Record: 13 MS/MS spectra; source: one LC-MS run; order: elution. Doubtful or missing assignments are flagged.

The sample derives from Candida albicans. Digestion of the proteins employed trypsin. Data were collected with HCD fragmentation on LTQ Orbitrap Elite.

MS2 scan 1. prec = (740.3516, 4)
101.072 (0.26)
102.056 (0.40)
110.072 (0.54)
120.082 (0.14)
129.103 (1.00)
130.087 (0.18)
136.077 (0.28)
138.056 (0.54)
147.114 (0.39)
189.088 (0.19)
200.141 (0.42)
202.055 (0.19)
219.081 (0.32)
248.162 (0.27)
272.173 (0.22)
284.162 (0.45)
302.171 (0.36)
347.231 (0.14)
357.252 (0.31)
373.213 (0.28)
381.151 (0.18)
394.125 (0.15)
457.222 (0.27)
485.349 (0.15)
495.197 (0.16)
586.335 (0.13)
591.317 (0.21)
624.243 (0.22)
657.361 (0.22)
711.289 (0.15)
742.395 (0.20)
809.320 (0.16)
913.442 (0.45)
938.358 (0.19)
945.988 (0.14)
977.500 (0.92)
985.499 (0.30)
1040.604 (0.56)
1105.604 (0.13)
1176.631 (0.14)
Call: NEHNEQGEQNENNEHIPTLEDKPLK selected as M+2
Assignment confidence: 85%
Alternatives: nothing close
Ions assigned:
y(1)+	147.114
y(3)+	357.252
y(4)+	485.349
y(9)+	1040.604
y(16)++	945.988
b(3)+	381.151
b(4)+	495.197
b(5)+	624.243
b(7)+	809.320
b(8)+	938.358
y(1)-H2O+	129.103
y(1)-NH3+	130.087
Imm-Q	101.072
Imm-E	102.056
Imm-H	110.072

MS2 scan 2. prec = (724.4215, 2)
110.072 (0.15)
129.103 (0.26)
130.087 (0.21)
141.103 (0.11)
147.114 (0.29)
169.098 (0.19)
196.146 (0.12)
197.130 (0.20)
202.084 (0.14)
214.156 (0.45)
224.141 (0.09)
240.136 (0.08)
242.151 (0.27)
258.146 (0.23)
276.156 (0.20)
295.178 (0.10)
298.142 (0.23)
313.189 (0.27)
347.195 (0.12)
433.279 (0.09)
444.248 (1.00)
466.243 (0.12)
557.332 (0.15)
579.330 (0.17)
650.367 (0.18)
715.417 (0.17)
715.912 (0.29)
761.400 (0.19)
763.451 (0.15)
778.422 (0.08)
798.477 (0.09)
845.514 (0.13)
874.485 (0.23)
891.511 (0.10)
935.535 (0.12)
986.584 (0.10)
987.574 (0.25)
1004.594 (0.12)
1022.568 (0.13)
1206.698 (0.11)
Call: QLALSHQLLPAEK
Assignment confidence: 99%
Alternatives: nothing close
Ions assigned:
y(1)+	147.114
y(2)+	276.156
y(3)+	347.195
y(4)+	444.248
y(5)+	557.332
y(7)+	798.477
y(8)+	935.535
y(9)+	1022.568
y(11)+	1206.698
b(2)+	242.151
b(3)+	313.189
b(6)+	650.367
b(7)+	778.422
b(8)+	891.511
b(9)+	1004.594
y(1)-H2O+	129.103
y(1)-NH3+	130.087
y(2)-H2O+	258.146
b(2)-H2O+	224.141
b(3)-H2O+	295.178
b(7)-NH3+	761.400
b(8)-NH3+	874.485
b(9)-H2O+	986.584
b(9)-NH3+	987.574
a(2)+	214.156
parent-H2O++	715.417
parent-NH3++	715.912
int(PA-CO)	141.103
int(PA)	169.098
int(PAE)	298.142
int(LSHQ)	466.243
Imm-H	110.072

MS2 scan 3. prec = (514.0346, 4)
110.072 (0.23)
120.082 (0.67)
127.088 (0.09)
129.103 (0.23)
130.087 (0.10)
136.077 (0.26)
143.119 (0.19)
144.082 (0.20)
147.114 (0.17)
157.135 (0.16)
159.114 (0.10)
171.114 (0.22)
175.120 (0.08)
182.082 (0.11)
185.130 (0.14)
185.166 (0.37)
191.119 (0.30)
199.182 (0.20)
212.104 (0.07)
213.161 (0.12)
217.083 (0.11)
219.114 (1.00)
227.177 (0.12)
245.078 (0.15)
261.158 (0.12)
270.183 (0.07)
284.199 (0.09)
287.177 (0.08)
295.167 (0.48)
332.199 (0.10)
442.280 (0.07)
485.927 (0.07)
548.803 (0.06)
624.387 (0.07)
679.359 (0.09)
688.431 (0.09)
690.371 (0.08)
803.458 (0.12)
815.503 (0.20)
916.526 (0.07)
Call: VAIVGTGPGGFYTAHHLLNK selected as M+1
Assignment confidence: 90%
Alternatives: nothing close
Ions assigned:
y(1)+	147.114
y(2)+	261.158
y(5)+	624.387
y(9)++	548.803
y(12)++	679.359
b(2)+	171.114
b(3)+	284.199
y(1)-H2O+	129.103
y(1)-NH3+	130.087
a(2)+	143.119
int(GPG)	212.104
int(IVG)	270.183
Imm-H	110.072
Imm-F	120.082
Imm-Y	136.077

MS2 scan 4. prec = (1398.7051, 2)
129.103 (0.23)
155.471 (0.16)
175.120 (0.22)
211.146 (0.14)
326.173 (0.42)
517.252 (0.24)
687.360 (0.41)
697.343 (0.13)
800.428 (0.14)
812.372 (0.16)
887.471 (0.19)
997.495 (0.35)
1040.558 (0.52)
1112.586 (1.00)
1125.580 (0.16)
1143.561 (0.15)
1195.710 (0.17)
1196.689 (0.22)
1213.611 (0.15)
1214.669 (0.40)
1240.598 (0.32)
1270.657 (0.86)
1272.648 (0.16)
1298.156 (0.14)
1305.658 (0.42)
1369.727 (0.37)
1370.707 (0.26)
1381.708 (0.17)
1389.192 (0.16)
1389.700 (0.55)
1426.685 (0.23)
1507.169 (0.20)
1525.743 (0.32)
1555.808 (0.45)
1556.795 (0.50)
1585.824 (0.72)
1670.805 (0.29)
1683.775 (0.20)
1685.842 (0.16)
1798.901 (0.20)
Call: GKPLDLEEDKDWVGTPQSIGINNNR selected as M+1
Assignment confidence: 99%
Alternatives: nothing close
Ions assigned:
y(1)+	175.120
y(4)+	517.252
y(6)+	687.360
y(7)+	800.428
y(8)+	887.471
y(10)+	1112.586
y(11)+	1213.611
y(12)+	1270.657
y(13)+	1369.727
y(14)+	1555.808
y(15)+	1670.805
y(16)+	1798.901
y(23)++	1305.658
b(9)+	997.495
b(10)+	1125.580
b(11)+	1240.598
b(12)+	1426.685
b(13)+	1525.743
parent-H2O++	1389.192
parent-NH3++	1389.700
int(PL)	211.146
int(PLD)	326.173
int(PLDLEE)	697.343

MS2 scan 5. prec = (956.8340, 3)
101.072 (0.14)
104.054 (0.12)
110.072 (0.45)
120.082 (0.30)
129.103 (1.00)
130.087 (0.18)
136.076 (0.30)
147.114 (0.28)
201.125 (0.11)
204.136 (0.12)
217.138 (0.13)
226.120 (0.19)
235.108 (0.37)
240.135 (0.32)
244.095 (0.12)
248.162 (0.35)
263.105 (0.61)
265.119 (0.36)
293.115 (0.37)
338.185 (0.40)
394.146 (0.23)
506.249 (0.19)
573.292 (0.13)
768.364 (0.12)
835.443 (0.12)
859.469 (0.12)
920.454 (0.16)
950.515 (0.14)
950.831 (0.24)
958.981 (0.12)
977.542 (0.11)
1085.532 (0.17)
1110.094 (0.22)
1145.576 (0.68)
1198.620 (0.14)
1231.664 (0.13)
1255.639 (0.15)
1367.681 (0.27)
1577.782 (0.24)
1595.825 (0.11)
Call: EYLSGVHEGLLGPLEKPQSVIDEETK selected as M+1
Assignment confidence: 90%
Alternatives: nothing close
Ions assigned:
y(1)+	147.114
y(2)+	248.162
y(4)+	506.249
y(10)+	1145.576
y(10)++	573.292
y(15)++	835.443
y(20)++	1110.094
b(2)+	293.115
b(10)+	1085.532
b(11)+	1198.620
b(12)+	1255.639
y(1)-H2O+	129.103
y(1)-NH3+	130.087
y(14)-NH3+	1595.825
a(2)+	265.119
parent-NH3+++	950.831
int(LS)	201.125
int(PQ)	226.120
Imm-Q	101.072
Imm-H	110.072
Imm-Y	136.076

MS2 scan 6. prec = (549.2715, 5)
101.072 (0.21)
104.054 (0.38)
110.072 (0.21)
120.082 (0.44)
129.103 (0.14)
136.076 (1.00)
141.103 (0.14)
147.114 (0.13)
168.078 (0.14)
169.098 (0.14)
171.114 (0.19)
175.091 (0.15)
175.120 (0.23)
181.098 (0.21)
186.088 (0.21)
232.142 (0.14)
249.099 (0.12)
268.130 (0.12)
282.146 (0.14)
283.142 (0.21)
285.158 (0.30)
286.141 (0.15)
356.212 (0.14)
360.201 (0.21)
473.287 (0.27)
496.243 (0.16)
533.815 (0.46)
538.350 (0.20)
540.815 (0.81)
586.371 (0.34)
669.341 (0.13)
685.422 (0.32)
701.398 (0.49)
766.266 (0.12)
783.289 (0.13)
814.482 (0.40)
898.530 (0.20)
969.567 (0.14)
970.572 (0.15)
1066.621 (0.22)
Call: QHQDC[+57.0215]NMQVAYPTTPANVFHLLR selected as M+2
Assignment confidence: 90%
Alternatives: nothing close
Ions assigned:
y(1)+	175.120
y(4)+	538.350
y(5)+	685.422
y(7)+	898.530
y(8)+	969.567
y(9)+	1066.621
y(9)++	533.815
y(9)+++	356.212
b(6)+	783.289
b(2)-NH3+	249.099
b(6)-NH3+	766.266
a(1)+	101.072
int(PA-CO)	141.103
int(PA)	169.098
int(VA)	171.114
int(AN)	186.088
int(PAN)	283.142
int(ANV)	285.158
Imm-M	104.054
Imm-H	110.072
Imm-F	120.082
Imm-Y	136.076
y(8)+ isotope	970.572

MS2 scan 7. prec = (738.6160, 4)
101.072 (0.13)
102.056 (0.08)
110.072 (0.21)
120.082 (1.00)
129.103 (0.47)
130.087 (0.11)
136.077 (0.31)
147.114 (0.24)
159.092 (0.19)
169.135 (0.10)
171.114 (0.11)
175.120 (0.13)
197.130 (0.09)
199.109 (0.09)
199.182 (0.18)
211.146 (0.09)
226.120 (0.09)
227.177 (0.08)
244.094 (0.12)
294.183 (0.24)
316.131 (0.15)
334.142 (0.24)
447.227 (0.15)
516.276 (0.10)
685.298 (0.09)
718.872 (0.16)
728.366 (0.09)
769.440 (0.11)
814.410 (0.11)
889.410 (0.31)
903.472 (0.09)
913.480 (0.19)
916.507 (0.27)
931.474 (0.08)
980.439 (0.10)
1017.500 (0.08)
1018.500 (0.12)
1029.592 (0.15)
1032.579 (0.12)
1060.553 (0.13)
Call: AKQENVSGVFLPTFDSHINEDVNDFK selected as M+1
Assignment confidence: 90%
Alternatives: nothing close
Ions assigned:
y(1)+	147.114
y(2)+	294.183
y(8)+	980.439
y(15)++	889.410
b(8)+	814.410
b(9)+	913.480
b(10)+	1060.553
y(1)-H2O+	129.103
y(1)-NH3+	130.087
int(PTFDSH)	685.298
Imm-Q	101.072
Imm-E	102.056
Imm-H	110.072
Imm-F	120.082

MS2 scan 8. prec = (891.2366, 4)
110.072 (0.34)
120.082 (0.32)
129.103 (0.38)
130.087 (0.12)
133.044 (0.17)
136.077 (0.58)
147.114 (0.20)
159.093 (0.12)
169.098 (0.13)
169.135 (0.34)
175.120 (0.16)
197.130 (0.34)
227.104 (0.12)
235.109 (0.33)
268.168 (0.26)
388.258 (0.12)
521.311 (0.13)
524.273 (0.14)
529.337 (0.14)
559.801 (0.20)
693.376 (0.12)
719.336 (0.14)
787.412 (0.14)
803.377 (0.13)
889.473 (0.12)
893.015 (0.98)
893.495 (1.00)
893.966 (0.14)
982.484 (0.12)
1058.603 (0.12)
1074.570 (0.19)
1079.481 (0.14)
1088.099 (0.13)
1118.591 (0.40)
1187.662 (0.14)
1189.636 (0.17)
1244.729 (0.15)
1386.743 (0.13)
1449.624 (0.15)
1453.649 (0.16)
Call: NSILHGGTMALQVTKPESPIVPVAPDNGAFAVVTK selected as M+3
Assignment confidence: 60%
Alternatives: nothing close
Ions assigned:
y(1)+	147.114
y(11)+	1118.591
y(11)++	559.801
y(12)+	1189.636
y(14)++	693.376
b(10)+	982.484
b(17)++	889.473
y(1)-H2O+	129.103
y(1)-NH3+	130.087
int(PVA)	268.168
int(PESPI)	524.273
Imm-H	110.072
Imm-F	120.082

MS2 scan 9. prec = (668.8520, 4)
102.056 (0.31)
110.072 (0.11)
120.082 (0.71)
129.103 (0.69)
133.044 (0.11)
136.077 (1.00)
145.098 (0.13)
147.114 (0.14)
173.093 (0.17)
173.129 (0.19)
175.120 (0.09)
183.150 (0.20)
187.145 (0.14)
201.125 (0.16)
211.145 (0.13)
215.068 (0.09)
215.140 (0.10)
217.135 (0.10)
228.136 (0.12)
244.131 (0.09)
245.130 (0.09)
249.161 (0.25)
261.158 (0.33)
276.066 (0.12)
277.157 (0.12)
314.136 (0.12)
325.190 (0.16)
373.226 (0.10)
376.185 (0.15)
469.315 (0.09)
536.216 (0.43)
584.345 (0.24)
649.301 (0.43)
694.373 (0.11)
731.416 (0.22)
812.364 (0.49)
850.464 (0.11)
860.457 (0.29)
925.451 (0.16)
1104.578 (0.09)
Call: KLNIDFEPFKPINTSLYLC[+57.0215]DNK selected as M+3
Assignment confidence: 95%
Alternatives: nothing close
Ions assigned:
y(1)+	147.114
y(2)+	261.158
y(3)+	376.185
y(4)+	536.216
y(5)+	649.301
y(6)+	812.364
y(7)+	925.451
b(4)+	469.315
b(5)+	584.345
b(6)+	731.416
b(7)+	860.457
b(9)+	1104.578
y(1)-H2O+	129.103
y(2)-NH3+	244.131
int(SL-CO)	173.129
int(PI-CO)	183.150
int(SL)	201.125
int(PI)	211.145
int(PF-CO)	217.135
int(LN)	228.136
int(PF)	245.130
int(LY-CO)	249.161
int(C[+57.0215]D)	276.066
int(LY)	277.157
int(PIN)	325.190
int(PFK)	373.226
Imm-E	102.056
Imm-F	120.082
Imm-C(cam)	133.044
Imm-Y	136.077

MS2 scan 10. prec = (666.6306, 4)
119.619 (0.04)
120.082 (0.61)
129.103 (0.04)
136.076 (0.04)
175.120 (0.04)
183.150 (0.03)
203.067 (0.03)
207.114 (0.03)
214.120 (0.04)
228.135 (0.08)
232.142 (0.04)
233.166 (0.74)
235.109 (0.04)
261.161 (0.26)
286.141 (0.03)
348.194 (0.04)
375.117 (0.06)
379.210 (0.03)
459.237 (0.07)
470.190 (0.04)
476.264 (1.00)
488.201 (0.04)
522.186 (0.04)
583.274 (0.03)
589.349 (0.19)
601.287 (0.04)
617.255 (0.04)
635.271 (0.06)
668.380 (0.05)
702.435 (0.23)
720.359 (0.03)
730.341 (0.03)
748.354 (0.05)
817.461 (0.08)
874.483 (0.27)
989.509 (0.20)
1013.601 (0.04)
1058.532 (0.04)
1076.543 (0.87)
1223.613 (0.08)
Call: no peptide assigned

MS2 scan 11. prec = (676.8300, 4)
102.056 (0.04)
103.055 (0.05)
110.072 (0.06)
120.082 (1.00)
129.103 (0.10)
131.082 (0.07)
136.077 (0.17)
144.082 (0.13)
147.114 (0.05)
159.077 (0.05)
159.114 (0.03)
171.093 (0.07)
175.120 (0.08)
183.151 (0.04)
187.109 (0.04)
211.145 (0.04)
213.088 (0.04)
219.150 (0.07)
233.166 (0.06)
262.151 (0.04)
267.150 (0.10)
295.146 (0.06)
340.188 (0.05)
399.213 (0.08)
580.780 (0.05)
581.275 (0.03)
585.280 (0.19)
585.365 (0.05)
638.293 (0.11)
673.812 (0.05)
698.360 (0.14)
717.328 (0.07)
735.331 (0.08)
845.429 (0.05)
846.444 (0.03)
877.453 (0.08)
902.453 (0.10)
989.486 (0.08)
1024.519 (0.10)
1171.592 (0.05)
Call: FFDKPLEFFVSAN[+0.9840]GNSGFLGEHSR selected as M+1
Assignment confidence: 85%
Alternatives: nothing close
Ions assigned:
y(1)+	175.120
y(2)+	262.151
y(3)+	399.213
y(5)+	585.280
y(6)+	698.360
y(7)+	845.429
y(8)+	902.453
y(9)+	989.486
y(11)++	580.780
y(12)++	638.293
y(13)++	673.812
y(14)++	717.328
b(2)+	295.146
b(7)+	877.453
b(8)+	1024.519
b(9)+	1171.592
a(2)+	267.150
int(SA-CO)	131.082
int(SA)	159.077
int(VS-CO)	159.114
int(PL-CO)	183.151
int(VS)	187.109
int(PL)	211.145
int(PLE)	340.188
Imm-E	102.056
Imm-H	110.072
Imm-F	120.082

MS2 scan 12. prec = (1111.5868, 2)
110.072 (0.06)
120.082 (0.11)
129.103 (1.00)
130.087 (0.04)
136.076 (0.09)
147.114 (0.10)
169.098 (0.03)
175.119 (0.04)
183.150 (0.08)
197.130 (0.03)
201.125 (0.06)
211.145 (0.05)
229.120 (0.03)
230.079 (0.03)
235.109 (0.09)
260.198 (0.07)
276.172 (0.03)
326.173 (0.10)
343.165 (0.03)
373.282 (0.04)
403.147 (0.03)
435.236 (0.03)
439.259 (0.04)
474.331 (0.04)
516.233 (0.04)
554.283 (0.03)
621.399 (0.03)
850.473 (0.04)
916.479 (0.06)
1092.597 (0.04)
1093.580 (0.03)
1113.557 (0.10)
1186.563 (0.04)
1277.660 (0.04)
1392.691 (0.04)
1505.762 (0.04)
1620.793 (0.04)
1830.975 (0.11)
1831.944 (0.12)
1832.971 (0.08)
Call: DFKPIDIDNAEINDFTILK selected as M+1
Assignment confidence: 99%
Alternatives: nothing close
Ions assigned:
y(1)+	147.114
y(2)+	260.198
y(3)+	373.282
y(4)+	474.331
y(5)+	621.399
y(7)+	850.473
y(9)+	1092.597
y(11)+	1277.660
y(12)+	1392.691
y(13)+	1505.762
y(14)+	1620.793
y(16)+	1830.975
y(1)-H2O+	129.103
y(1)-NH3+	130.087
a(2)+	235.109
int(PID)	326.173
int(IDN)	343.165
int(PIDI)	439.259
int(PIDID)	554.283
Imm-F	120.082

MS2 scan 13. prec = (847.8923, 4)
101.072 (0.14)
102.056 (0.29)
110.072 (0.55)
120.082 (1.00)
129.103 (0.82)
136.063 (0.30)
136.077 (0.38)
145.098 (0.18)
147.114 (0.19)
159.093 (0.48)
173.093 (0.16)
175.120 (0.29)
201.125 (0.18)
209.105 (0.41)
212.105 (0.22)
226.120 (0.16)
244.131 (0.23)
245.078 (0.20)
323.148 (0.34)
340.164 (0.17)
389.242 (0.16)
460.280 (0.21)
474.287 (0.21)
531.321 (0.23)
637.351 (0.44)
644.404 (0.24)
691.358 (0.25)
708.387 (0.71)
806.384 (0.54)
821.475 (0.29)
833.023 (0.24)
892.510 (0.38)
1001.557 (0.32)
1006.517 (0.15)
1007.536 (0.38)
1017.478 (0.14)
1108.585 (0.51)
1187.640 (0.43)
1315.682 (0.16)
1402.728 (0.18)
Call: ATDKNTEEDDEEDIKFDHFTDALAYLWR selected as M+1
Assignment confidence: 85%
Alternatives: nothing close
Ions assigned:
y(1)+	175.120
y(3)+	474.287
y(4)+	637.351
y(5)+	708.387
y(6)+	821.475
y(7)+	892.510
y(8)+	1007.536
y(9)+	1108.585
b(2)+	173.093
y(5)-NH3+	691.358
a(2)+	145.098
int(DK)	244.131
int(ED)	245.078
Imm-E	102.056
Imm-H	110.072
Imm-F	120.082
Imm-Y	136.077
Imm-W	159.093